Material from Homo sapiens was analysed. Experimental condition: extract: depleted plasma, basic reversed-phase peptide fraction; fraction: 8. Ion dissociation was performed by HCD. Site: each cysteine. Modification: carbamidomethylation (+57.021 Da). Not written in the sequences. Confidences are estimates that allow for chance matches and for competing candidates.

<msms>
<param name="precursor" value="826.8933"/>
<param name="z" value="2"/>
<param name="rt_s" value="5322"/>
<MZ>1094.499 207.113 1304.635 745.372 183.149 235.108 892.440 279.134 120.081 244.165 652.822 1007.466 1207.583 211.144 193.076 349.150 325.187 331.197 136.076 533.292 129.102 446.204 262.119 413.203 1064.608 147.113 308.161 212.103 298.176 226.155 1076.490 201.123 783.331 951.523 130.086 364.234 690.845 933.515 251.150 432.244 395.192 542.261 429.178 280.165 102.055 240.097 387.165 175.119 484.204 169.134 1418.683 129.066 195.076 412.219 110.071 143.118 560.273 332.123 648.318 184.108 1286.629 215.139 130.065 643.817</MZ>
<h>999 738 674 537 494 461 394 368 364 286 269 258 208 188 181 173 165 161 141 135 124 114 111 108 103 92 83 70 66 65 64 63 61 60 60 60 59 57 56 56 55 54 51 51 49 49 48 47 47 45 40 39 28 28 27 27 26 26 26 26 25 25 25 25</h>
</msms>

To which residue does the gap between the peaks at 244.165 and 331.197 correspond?
The gap equals 87.032 and corresponds to serine (S), which has a residue mass of 87.032.

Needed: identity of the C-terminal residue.
Lysine [K].

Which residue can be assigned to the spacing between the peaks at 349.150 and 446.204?
A residue mass of 97.053, that of proline (P), matches the observed gap of 97.054.

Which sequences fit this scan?
SFNPISDFPDTTSPK (confident, 99%)

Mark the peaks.
147.113 [y1]; 244.165 [y2]; 331.197 [y3]; 432.244 [y4]; 533.292 [y5]; 648.318 [y6]; 745.372 [y7]; 892.440 [y8]; 1007.466 [y9]; 1094.499 [y10]; 1207.583 [y11]; 1304.635 [y12]; 652.822 [y12++]; 1418.683 [y13]; 235.108 [b2]; 349.150 [b3]; 446.204 [b4]; 129.102 [y1-H2O]; 130.086 [y1-NH3]; 226.155 [y2-H2O]; 1076.490 [y10-H2O]; 1286.629 [y12-H2O]; 643.817 [y12-H2O++]; 332.123 [b3-NH3]; 429.178 [b4-NH3]; 542.261 [b5-NH3]; 207.113 [a2]; 183.149 [int(PI-CO)]; 184.108 [int(NP-CO)]; 201.123 [int(IS)]; 211.144 [int(PI)]; 212.103 [int(NP)]; 262.119 [int(FN)]; 280.165 [int(PIS-H2O)]; 298.176 [int(PIS)]; 325.187 [int(NPI)]; 412.219 [int(NPIS)]; 413.203 [int(PISD)]; 560.273 [int(PISDF)]; 120.081 [imm. F]

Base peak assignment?
The signal at m/z 1094.499 corresponds to y10, namely the last 10 residues (SDFPDTTSPK), charge 1+.